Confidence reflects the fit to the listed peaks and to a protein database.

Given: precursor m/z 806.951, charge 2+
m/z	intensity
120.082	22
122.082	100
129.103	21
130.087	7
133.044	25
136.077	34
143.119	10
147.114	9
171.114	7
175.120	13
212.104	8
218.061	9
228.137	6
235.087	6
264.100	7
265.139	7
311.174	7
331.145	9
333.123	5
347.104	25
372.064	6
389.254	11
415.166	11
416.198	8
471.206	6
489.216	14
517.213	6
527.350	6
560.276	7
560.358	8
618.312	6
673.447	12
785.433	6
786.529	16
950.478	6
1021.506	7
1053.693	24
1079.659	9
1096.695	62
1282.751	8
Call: GLC[Carbamidomethyl]GEPNVLLK[Carbamyl]TIR (prob. 0.90)
Formula: C69H121N21O21S
Monoisotopic mass: 1611.8767 Da
Bond coverage: 8 of 13
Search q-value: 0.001
Measured neutral mass: 1611.887 Da
Stretches of unproven order: G1-L2, G4-E5, P6-V8, T12-I13
Labelled peaks: 175.120: y1, 389.254: y3, 560.358: y4, 673.447: y5, 786.529: y6, 1096.695: y9, 1282.751: y11, 171.114: b2, 331.145: b3, 517.213: b5, 1079.659: y9-NH3, 143.119: a2, 489.216: a5, 311.174: int. PNV, 347.104: int. C[Carbamidomethyl]GE, 133.044: Imm-C(cam)

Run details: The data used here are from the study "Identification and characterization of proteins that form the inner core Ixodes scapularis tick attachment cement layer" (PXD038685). Species in the dataset: Ixodes scapularis and Oryctolagus cuniculus. Recorded for this sample: extract: urea protein extract, trypsin digest. The proteins were cleaved with trypsin. Mass spectrometer used: Q Exactive HF.